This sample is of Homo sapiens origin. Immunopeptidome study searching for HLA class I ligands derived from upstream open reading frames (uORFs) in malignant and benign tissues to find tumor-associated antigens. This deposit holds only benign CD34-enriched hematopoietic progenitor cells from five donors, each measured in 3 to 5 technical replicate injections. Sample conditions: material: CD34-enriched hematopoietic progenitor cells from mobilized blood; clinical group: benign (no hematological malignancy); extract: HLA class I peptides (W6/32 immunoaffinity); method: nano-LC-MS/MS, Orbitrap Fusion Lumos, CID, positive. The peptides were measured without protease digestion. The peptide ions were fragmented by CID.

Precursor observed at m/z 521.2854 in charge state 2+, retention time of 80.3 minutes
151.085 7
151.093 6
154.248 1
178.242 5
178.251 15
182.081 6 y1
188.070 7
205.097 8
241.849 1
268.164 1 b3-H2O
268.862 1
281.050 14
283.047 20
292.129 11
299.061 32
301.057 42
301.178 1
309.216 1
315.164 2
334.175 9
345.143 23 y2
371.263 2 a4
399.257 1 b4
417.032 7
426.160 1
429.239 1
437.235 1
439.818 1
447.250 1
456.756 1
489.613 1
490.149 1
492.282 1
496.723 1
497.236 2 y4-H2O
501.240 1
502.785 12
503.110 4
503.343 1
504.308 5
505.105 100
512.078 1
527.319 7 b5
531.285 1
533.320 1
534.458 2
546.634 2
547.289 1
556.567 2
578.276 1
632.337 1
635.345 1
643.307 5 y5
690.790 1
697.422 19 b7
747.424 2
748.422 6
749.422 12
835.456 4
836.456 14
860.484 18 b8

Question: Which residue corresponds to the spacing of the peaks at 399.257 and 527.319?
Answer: That is a gap of 128.062, so it matches glutamine (Q) (residue mass 128.059).

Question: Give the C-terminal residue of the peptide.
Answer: Tyrosine, Y.

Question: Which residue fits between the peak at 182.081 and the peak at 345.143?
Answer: The peaks are 163.062 apart, matching tyrosine (Y) with residue mass 163.063.

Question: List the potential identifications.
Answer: LTALQGLYY - 99%